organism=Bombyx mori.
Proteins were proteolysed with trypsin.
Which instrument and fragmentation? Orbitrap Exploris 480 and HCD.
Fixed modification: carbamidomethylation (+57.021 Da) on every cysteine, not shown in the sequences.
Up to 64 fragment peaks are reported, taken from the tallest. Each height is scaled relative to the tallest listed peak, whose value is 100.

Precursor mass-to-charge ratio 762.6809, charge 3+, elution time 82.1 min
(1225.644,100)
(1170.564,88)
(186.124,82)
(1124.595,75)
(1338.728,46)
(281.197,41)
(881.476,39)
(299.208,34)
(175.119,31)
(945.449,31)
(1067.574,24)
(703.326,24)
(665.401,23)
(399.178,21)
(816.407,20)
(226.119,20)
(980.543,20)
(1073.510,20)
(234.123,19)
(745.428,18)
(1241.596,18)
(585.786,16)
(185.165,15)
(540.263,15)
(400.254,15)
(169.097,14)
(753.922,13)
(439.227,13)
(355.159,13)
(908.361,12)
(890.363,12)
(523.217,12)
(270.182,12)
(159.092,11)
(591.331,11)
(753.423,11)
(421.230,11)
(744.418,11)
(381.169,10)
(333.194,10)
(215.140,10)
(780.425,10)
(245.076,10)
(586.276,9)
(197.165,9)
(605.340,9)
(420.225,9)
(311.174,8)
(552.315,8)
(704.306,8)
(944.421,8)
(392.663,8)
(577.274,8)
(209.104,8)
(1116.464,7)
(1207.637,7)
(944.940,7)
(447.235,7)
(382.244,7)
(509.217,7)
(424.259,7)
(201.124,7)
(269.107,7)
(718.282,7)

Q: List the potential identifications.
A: NFHMQYSHAPQELYAYMR (prob. 0.99)

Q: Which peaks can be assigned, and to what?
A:
y1	175.119
y4	540.263
y5	703.326
y6	816.407
y7	945.449
y8	1073.510
y9	1170.564
y9(2+)	585.786
y10	1241.596
y15(2+)	944.421
b3	399.178
b7	908.361
b8(2+)	523.217
b9	1116.464
y9-NH3(2+)	577.274
b3-H2O	381.169
b7-H2O	890.363
a2	234.123
internal PQE	355.159
Further peaks fit a co-eluting peptide: GKLTGSVTDLITYR, 2+, precursor 762.43. Ions: b2 186.124, b3 299.208, b4 400.254, y3 439.227, y4 552.315, y5 665.401, y6 780.425, y7 881.476, y8 980.543, y9 1067.574, y10 1124.595, y11 1225.644, y12 1338.728